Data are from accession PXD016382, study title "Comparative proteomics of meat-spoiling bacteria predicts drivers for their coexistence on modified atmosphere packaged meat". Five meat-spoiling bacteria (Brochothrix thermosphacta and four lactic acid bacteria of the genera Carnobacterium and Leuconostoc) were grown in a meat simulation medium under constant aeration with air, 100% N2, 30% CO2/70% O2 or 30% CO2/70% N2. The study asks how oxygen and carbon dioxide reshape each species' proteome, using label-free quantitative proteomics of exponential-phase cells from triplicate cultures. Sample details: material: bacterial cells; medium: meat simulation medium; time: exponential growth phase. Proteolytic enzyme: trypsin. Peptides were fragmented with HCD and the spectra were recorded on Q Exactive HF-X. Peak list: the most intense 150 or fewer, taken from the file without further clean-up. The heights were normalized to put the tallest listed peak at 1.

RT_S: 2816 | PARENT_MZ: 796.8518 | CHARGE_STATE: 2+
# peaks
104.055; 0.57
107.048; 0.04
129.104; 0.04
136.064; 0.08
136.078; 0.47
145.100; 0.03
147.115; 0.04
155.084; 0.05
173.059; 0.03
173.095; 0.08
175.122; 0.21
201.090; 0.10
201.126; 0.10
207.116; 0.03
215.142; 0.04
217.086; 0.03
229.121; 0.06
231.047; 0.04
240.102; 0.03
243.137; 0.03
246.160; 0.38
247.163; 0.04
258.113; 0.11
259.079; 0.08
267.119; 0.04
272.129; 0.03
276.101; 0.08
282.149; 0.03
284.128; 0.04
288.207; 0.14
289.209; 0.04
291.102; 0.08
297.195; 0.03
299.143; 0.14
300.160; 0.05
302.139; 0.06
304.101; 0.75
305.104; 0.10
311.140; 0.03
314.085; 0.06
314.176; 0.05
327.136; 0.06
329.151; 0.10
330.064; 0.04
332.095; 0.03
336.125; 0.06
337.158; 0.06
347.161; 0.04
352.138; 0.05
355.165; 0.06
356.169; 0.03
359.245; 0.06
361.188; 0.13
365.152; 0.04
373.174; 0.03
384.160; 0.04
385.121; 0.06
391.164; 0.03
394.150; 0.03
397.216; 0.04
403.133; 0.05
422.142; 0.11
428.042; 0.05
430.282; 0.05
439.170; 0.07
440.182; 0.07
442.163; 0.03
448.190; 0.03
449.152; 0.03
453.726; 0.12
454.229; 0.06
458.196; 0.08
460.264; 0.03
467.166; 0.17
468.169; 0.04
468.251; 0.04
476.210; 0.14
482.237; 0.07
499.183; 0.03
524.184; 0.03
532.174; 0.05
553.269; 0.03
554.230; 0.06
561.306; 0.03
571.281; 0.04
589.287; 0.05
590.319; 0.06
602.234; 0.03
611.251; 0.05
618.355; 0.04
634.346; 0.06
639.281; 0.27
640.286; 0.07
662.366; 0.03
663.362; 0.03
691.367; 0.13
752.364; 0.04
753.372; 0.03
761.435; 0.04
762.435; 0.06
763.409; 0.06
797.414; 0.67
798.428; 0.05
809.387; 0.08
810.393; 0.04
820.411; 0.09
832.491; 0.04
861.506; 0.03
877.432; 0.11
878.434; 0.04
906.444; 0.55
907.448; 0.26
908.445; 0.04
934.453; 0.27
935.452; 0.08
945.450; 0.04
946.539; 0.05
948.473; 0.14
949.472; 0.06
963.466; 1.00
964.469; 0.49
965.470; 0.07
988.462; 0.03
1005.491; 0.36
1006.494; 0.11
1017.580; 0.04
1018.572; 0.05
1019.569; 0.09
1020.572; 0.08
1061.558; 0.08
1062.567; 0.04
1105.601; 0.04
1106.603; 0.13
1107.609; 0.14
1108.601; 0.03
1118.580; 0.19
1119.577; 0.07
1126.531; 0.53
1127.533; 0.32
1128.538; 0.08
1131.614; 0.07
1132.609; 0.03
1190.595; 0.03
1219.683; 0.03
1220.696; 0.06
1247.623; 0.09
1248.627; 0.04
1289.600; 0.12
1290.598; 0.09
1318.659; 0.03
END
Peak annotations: imm. M at 104.055 | imm. Y at 136.078 | int(GP) at 155.084 | b2 at 173.059 | y1 at 175.122 | y2 at 246.160 | y2 13C at 247.163 | a3 at 276.101 | int(YY-28) at 299.143 | b3 at 304.101 | b3 13C at 305.104 | int(YY) at 327.136 | int(GMY) at 352.138 | y3 at 361.188 | int(YYG) at 384.160 | a4 at 439.170 | b4-18 at 449.152 | y8^2 at 453.726 | y8^2 13C at 454.229 | b4 at 467.166 | b4 13C at 468.169 | y9^2 at 482.237 | y5 at 639.281 | y5 13C at 640.286 | y6 at 752.364 | y6 13C at 753.372 | y7 at 809.387 | y7 13C at 810.393 | y8 at 906.444 | y8 13C at 907.448 | y8 13C2 at 908.445 | y9-18 at 945.450 | y9 at 963.466 | y9 13C at 964.469 | y9 13C2 at 965.470 | y10 at 1126.531 | y10 13C at 1127.533 | y10 13C2 at 1128.538 | y11 at 1289.600 | y11 13C at 1290.598
Top candidate: DGMYYGPGIYDDAR - 99%
Modifications: none; Molecular formula: C70H97N17O24S; Monoisotopic mass: 1591.6613 Da; Mass error: +17.4 ppm; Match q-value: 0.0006; Measured neutral mass: 1591.689 Da; Residues whose order the peaks leave open: D1-G2, Y10-D11
Likely also present: SSTAELANETC(cam)AAIR (2+), giving y2 at 288.207 | b4 at 347.161 | y3 at 359.245 | y4 at 430.282 | b6 at 589.287 | y5 at 590.319 | y6 at 691.367 | y7 at 820.411 | y8 at 934.453 | y9 at 1005.491 | y10 at 1118.580 | y11 at 1247.623 | y12 at 1318.659